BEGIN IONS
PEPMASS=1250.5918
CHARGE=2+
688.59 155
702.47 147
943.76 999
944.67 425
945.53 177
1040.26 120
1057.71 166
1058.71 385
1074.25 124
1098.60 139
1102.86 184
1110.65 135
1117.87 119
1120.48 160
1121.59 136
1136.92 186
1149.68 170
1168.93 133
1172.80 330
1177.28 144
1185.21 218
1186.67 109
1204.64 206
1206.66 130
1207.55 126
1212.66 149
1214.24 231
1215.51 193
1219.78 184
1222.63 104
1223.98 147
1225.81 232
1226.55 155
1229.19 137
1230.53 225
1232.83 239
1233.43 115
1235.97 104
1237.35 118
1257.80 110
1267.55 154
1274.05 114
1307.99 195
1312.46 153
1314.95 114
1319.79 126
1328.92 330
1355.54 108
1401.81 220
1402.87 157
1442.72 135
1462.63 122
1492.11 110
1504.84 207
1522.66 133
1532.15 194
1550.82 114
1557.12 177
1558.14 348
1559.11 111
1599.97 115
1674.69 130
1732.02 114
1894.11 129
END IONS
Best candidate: [+42.0106]-MEAWAAEILEAANDPGTVEWVR (confidence 0.90)
Modified residues: acetylation on the N-terminus
Precursor error: -2.0 ppm
Explained intensity: 29%
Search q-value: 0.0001
Order not shown by the fragments: M1-A6, E7-I8, P15-T17, V18-R22
Assigned peaks:
- 688.59: y5
- 943.76: y8
- 1058.71: y9
- 1172.80: y10
- 1314.95: y12
- 1557.12: y14
- 702.47: b6
- 1057.71: b9
- 1186.67: b10
- 1257.80: b11
- 1328.92: b12
- 1225.81: y11-H2O
- 1894.11: b18-H2O

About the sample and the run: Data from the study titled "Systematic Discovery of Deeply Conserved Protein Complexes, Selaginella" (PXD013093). Organism: Selaginella moellendorffii. Co-fractionation mass spectrometry of a native protein extract from the spike moss Selaginella moellendorffii to discover conserved protein complexes. One extract from green tissue was separated by size exclusion chromatography and by a triple-column ion exchange series, and each fraction was analysed by LC-MS/MS. Sample conditions: run type: fraction series; material: green tissue; extract: native protein extract, size exclusion chromatography; fraction: SEC fraction 20. Enzyme used for proteolysis: trypsin. Instrument of acquisition: Orbitrap Fusion Lumos. Low-resolution MS/MS; allow 0.5 m/z on fragment masses.